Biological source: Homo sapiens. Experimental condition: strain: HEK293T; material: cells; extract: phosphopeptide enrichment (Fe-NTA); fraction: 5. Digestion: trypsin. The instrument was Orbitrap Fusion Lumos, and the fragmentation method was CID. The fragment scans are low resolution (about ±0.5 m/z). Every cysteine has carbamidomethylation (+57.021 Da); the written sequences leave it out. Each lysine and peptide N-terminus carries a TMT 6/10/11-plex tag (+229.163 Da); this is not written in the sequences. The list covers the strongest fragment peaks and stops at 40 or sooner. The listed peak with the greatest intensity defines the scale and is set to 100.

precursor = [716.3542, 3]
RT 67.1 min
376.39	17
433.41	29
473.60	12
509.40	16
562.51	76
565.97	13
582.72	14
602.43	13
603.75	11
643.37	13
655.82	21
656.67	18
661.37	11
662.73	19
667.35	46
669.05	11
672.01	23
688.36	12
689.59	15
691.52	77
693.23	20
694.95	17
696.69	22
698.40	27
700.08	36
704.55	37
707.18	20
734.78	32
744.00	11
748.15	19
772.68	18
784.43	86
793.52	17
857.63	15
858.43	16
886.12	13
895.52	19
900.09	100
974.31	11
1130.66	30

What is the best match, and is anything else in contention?
VM(+15.99)S(+79.97)PENFPTASVEGK
ID confidence: 99%
Competing matches: none in contention

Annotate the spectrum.
376.39 (y1), 433.41 (y2), 509.40 (y8++), 562.51 (y3), 643.37 (b3), 661.37 (y4), 691.52 (b10-H2O++), 694.95 (b11-H3PO4++), 704.55 (y11++), 734.78 (b11-H2O++), 744.00 (b11++ or y12-H2O++), 784.43 (b12-H2O++), 793.52 (b12++), 1130.66 (b7)

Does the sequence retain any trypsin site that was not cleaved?
No.

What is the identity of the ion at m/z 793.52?
At m/z 793.52 the ion is b12++, which denotes the first 12 residues (VMSPENFPTASV), charge 2+.

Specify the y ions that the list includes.
y1, y2, y3, y4, y8 and y11.

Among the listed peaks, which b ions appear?
b3, b7 and b12.